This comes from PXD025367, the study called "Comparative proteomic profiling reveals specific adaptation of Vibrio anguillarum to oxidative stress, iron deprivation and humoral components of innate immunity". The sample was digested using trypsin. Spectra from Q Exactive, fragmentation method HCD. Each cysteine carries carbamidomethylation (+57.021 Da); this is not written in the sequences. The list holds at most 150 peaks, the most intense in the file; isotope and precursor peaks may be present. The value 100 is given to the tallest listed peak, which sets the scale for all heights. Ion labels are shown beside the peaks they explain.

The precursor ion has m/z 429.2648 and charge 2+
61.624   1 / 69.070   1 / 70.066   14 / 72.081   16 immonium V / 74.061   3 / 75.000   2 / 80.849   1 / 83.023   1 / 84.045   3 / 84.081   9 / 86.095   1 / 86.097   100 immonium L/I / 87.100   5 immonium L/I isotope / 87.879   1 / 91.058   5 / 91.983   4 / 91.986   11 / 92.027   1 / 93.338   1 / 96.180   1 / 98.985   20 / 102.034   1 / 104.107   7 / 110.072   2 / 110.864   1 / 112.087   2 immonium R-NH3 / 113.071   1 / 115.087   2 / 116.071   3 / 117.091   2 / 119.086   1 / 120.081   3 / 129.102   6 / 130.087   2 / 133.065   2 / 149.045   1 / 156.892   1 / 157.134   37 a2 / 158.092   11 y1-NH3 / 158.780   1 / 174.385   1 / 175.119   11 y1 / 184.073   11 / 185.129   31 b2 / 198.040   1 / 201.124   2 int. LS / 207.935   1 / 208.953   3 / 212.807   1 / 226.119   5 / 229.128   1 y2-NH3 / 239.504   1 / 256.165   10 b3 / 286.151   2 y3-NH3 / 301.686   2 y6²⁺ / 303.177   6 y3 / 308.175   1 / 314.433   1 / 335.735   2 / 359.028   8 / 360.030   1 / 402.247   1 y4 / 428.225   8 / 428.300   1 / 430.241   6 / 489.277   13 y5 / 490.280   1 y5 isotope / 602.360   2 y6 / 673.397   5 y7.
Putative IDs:
  LAALSVGAR - confident
PTMs: none | Error: +2.3 ppm | Matched intensity: 60% | Bond coverage: 6 of 8 | Order not shown by the fragments: L1-A2, G7-A8